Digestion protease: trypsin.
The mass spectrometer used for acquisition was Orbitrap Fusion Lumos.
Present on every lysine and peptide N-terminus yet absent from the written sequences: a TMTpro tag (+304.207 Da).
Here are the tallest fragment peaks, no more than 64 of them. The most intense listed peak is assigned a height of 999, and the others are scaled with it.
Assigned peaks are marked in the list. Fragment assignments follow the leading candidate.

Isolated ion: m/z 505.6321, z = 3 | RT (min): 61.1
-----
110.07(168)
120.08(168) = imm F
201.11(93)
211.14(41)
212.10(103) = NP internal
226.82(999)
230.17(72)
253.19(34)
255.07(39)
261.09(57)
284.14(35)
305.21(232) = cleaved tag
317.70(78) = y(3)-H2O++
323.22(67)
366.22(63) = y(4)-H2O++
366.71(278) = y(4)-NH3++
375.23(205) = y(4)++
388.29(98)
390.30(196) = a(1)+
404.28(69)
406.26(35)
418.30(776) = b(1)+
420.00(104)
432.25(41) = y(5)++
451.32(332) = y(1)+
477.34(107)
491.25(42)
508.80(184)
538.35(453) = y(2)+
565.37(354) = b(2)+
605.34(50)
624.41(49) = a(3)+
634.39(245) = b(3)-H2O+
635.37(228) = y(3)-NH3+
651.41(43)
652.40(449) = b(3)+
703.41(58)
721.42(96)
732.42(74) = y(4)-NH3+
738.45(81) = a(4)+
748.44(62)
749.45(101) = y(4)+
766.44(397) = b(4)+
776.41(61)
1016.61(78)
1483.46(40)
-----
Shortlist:
1. LFSNPNSK - very strong, 99%
Chemical formula: C56[13C]14H113N13[15N]4O19
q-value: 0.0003
Stretches of unproven order: P5-N6